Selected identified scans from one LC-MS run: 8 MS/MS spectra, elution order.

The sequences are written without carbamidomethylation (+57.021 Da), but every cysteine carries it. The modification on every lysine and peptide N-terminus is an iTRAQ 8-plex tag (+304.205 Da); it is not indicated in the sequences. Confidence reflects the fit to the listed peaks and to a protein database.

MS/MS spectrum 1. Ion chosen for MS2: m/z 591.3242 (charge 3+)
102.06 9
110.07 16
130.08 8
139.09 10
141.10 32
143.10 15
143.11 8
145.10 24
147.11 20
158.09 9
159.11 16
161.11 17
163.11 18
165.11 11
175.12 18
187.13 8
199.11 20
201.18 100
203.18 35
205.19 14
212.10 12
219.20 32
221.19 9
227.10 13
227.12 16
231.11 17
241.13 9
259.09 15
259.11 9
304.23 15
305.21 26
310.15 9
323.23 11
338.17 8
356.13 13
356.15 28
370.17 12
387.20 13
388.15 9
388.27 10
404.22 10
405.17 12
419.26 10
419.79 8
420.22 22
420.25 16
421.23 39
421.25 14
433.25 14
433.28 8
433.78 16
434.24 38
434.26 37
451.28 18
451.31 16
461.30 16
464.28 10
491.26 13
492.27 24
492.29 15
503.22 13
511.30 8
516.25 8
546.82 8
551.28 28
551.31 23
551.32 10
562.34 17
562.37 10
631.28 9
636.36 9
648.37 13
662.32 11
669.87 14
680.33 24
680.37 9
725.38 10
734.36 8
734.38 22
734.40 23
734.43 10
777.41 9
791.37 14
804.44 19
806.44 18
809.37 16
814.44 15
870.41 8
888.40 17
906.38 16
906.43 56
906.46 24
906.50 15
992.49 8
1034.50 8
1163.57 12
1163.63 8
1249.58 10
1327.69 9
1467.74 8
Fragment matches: 175.12 -> y1, 404.22 -> y3, 680.33 -> y5, 809.37 -> y6, 906.43 -> y7, 669.87 -> y8^2, 434.24 -> b1, 433.78 -> b2^2, 546.82 -> b4^2, 158.09 -> y1-NH3, 387.20 -> y3-NH3, 662.32 -> y5-H2O, 791.37 -> y6-H2O, 888.40 -> y7-H2O, 102.06 -> Imm-E, 305.21 -> intact tag
Interpretation: EKPEEFQTR
Conf.: good
Calculated monoisotopic mass: 1770.9726 Da | Mass error: -12.3 ppm | Bond coverage: 6 of 8 | Residues whose order the peaks leave open: E5-F6, Q7-T8

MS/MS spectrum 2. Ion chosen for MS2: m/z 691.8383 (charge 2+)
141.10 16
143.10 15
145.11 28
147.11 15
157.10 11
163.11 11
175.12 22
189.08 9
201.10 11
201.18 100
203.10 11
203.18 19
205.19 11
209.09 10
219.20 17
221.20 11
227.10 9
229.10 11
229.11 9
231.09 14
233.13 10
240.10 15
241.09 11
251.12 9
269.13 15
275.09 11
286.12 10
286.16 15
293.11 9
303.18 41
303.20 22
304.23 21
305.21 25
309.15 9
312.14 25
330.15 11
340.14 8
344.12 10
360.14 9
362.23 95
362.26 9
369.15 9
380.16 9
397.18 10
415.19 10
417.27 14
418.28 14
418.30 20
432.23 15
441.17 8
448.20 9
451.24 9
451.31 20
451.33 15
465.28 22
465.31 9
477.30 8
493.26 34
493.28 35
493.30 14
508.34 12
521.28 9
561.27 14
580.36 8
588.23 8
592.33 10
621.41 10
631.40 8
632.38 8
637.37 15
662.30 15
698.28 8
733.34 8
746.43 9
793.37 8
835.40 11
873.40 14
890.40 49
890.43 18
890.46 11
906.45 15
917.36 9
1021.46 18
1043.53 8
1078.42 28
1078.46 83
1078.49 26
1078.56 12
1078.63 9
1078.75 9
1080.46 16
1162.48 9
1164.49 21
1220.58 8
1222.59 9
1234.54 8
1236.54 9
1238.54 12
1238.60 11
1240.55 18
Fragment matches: 175.12 -> y1, 303.18 -> y2, 432.23 -> y3, 561.27 -> y4, 662.30 -> y5, 793.37 -> y6, 397.18 -> y6^2, 890.40 -> y7, 1021.46 -> y8, 362.23 -> b1, 493.28 -> b2, 286.16 -> y2-NH3, 415.19 -> y3-NH3, 873.40 -> y7-NH3, 465.28 -> a2, 330.15 -> int. PMT, 588.23 -> int. PMTEE
Interpretation: GMPMTEEQR
Conf.: firm
Calculated monoisotopic mass: 1381.6637 Da | Mass error: -1.2 ppm | Bond coverage: 8 of 8 | Residues whose order the peaks leave open: none

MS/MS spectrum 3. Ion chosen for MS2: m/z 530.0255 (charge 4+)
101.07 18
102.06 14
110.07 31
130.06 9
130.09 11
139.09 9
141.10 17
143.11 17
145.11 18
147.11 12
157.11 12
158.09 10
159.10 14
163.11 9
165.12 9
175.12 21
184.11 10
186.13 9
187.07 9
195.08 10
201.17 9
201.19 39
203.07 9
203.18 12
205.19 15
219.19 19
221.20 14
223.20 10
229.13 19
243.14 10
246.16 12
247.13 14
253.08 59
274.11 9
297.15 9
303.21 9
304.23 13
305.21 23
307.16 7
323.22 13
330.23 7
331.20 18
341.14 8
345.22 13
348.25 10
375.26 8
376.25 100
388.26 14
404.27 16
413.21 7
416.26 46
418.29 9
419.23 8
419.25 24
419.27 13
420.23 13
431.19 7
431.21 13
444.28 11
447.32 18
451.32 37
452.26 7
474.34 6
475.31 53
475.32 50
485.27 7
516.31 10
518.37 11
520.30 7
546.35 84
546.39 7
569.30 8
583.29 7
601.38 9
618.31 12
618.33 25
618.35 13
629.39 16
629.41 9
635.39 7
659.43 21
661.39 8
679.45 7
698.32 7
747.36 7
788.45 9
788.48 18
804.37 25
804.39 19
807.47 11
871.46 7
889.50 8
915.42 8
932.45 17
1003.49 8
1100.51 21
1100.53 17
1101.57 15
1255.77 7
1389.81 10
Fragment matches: 175.12 -> y1, 246.16 -> y2, 345.22 -> y3, 416.26 -> y4, 618.33 -> y6, 747.36 -> y7, 804.39 -> y8, 932.45 -> y9, 1003.49 -> y10, 1100.53 -> y11, 871.46 -> y17^2, 376.25 -> b1, 475.32 -> b2, 546.35 -> b3, 659.43 -> b4, 788.48 -> b5, 229.13 -> y2-NH3, 915.42 -> y9-NH3, 348.25 -> a1, 447.32 -> a2, 518.37 -> a3, 274.11 -> int. GES, 102.06 -> Imm-E
Interpretation: AVAIETQPAQGESDAVAR
Conf.: firm
Calculated monoisotopic mass: 2116.1067 Da | Mass error: -16.0 ppm | Bond coverage: 15 of 17 | Residues whose order the peaks leave open: T6-Q7, S13-D14

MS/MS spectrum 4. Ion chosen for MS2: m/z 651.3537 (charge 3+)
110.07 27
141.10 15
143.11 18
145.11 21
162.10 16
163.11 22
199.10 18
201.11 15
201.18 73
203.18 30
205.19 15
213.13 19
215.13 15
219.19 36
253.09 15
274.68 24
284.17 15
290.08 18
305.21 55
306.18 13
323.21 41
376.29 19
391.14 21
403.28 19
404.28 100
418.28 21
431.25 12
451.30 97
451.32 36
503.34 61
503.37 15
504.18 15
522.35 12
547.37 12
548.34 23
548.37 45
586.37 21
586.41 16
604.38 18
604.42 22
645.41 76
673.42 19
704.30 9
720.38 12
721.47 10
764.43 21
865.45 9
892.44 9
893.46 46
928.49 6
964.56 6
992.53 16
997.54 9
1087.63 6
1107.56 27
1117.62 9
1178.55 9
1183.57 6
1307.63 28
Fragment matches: 451.32 -> y1, 548.37 -> y2, 274.68 -> y2^2, 645.41 -> y3, 323.21 -> y3^2, 404.28 -> b1, 503.34 -> b2, 604.38 -> b3, 764.43 -> b4, 893.46 -> b5, 992.53 -> b6, 1107.56 -> b7, 1307.63 -> b9, 586.37 -> b3-H2O, 376.29 -> a1
Interpretation: VVTCEVDAEPPK
Conf.: firm
Calculated monoisotopic mass: 1951.0546 Da | Mass error: -7.8 ppm | Bond coverage: 10 of 11 | Residues whose order the peaks leave open: A8-E9

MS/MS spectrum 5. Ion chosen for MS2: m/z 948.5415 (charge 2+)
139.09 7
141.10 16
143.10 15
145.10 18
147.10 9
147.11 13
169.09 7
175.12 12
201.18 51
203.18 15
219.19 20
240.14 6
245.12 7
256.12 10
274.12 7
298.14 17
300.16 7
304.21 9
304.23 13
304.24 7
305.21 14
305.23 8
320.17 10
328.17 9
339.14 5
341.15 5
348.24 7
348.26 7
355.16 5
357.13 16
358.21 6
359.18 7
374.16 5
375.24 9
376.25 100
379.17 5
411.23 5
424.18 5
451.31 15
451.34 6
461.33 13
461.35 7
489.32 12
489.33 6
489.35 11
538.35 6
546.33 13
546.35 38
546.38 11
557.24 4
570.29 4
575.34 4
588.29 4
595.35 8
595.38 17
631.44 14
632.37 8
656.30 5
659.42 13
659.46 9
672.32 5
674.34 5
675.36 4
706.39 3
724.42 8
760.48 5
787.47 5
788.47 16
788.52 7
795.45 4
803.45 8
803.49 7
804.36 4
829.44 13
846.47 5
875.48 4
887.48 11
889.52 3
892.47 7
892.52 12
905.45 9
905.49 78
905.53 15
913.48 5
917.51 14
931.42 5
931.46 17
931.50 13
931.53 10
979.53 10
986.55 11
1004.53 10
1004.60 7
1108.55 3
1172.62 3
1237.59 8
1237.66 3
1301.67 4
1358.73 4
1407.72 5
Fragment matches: 451.31 -> y1, 538.35 -> y2, 724.42 -> y4, 795.45 -> y5, 979.53 -> y7, 1108.55 -> y8, 1237.59 -> y9, 1407.72 -> y11, 376.25 -> b1, 489.33 -> b2, 546.35 -> b3, 659.42 -> b4, 788.47 -> b5, 917.51 -> b6, 1004.53 -> b7, 1172.62 -> b9, 1301.67 -> b10, 1358.73 -> b11, 706.39 -> y4-H2O, 875.48 -> y6-NH3, 986.55 -> b7-H2O, 348.26 -> a1, 461.33 -> a2, 760.48 -> a5, 889.52 -> a6, 355.16 -> int. PAEG, 305.21 -> intact tag
Interpretation: ALGLEESPAEGSK
Conf.: firm
Calculated monoisotopic mass: 1895.0461 Da | Mass error: +11.8 ppm | Bond coverage: 12 of 12 | Residues whose order the peaks leave open: none

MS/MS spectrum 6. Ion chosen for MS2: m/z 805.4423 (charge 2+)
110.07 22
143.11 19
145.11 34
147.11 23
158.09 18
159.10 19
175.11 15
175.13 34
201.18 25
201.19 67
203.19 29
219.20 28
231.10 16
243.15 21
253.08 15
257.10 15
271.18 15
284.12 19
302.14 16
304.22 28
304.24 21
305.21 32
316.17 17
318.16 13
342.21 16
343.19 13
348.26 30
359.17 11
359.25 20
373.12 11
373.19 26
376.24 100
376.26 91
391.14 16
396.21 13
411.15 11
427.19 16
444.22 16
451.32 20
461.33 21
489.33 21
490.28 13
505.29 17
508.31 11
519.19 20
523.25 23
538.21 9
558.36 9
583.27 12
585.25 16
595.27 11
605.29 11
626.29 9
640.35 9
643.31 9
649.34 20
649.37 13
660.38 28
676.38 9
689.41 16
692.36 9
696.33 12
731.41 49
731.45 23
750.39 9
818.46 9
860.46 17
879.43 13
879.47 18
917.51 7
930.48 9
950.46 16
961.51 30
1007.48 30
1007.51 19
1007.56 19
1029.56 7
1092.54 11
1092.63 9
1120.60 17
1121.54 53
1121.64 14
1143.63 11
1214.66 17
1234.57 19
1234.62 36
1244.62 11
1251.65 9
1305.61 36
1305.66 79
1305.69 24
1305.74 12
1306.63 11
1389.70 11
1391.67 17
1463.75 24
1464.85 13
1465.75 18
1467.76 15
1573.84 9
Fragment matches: 359.25 -> y3, 490.28 -> y4, 660.38 -> y6, 731.41 -> y7, 860.46 -> y8, 961.51 -> y9, 1121.54 -> y10, 1234.62 -> y11, 489.33 -> b2, 649.37 -> b3, 879.47 -> b5, 1007.51 -> b7, 1120.60 -> b8, 1251.65 -> b9, 158.09 -> y1-NH3, 271.18 -> y2-NH3, 342.21 -> y3-NH3, 348.26 -> a1, 461.33 -> a2, 373.19 -> int. AGLM, 305.21 -> intact tag
Interpretation: AICTEAGLMALR
Conf.: firm
Calculated monoisotopic mass: 1608.8634 Da | Mass error: +4.1 ppm | Bond coverage: 9 of 11 | Residues whose order the peaks leave open: A10-R12

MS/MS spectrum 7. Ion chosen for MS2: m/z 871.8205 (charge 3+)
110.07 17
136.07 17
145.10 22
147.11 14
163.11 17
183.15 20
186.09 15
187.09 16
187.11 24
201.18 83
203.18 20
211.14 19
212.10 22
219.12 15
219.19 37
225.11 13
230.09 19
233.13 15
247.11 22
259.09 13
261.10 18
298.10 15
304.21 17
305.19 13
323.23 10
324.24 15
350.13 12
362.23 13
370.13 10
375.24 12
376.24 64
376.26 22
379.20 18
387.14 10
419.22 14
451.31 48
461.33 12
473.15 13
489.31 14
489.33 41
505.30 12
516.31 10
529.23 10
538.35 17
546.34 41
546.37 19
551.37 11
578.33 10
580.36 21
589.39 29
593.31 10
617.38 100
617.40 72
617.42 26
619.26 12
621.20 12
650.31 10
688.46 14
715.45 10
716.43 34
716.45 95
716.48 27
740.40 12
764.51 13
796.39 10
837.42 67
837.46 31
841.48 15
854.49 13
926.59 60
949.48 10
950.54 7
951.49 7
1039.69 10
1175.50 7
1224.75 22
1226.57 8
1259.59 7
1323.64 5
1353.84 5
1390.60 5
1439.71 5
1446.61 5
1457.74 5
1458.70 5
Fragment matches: 580.36 -> y2, 740.40 -> y3, 837.46 -> y4, 419.22 -> y4^2, 950.54 -> y5, 949.48 -> y13^2, 376.24 -> b1, 489.33 -> b2, 617.40 -> b4, 716.45 -> b5, 926.59 -> b7, 1039.69 -> b8, 1224.75 -> b10, 461.33 -> a2, 387.14 -> int. PCE, 136.07 -> Imm-Y
Interpretation: AIGAVPLIQGEYM(+15.99)IPCEK
Conf.: firm
Calculated monoisotopic mass: 2612.4167 Da | Mass error: +8.8 ppm | Bond coverage: 11 of 17 | Residues whose order the peaks leave open: G3-A4, P6-L7, Q9-G10, E11-M13, E17-K18

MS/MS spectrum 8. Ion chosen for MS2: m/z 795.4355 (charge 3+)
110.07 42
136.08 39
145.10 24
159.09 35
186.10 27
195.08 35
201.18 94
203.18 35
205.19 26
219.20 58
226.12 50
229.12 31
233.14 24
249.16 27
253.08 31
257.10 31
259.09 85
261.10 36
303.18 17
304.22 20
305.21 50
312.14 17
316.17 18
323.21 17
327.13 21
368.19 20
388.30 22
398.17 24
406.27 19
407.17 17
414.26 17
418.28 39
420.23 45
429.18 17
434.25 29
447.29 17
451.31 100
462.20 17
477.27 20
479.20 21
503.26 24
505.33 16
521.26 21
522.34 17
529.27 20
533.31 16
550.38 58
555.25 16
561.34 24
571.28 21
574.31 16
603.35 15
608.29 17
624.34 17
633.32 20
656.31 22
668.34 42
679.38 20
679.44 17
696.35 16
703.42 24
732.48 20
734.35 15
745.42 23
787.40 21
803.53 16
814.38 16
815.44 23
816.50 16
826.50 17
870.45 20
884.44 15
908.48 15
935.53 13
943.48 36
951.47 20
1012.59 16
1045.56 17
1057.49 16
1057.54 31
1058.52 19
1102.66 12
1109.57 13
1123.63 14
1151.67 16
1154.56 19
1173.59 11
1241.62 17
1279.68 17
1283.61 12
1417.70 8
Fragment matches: 451.31 -> y1, 550.38 -> y2, 679.44 -> y3, 826.50 -> y4, 1102.66 -> y6, 420.23 -> b1, 943.48 -> b5, 1057.54 -> b6, 1154.56 -> b7, 136.08 -> Imm-Y
Interpretation: DTFFQNPQYIFEVK
Conf.: firm
Calculated monoisotopic mass: 2383.2674 Da | Mass error: +7.3 ppm | Bond coverage: 9 of 13 | Residues whose order the peaks leave open: T2-Q5, Y9-I10
Likely interfering peptide: LEGVLPEVAQHYQDTLIR, 3+, precursor 795.77. Ions: 703.42 -> b4, 745.42 -> y6, 908.48 -> y7, 1173.59 -> y9

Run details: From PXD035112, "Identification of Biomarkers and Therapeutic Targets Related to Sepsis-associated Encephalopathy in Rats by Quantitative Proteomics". The material is from Rattus norvegicus. The study looks for brain proteins altered in sepsis-associated encephalopathy in a rat model. Rats got cecal ligation and puncture (CLP) or sham surgery, whole brains were taken 24 h later, and pooled brain lysates from both groups were compared by isobaric-labelled quantitative proteomics. Experimental condition: strain: Sprague-Dawley; material: whole brain tissue; time: 24 h after surgery; mixed groups: cecal ligation and puncture sepsis and sham surgery. Enzymatic digestion was performed using trypsin. Instrument of acquisition: TripleTOF 5600.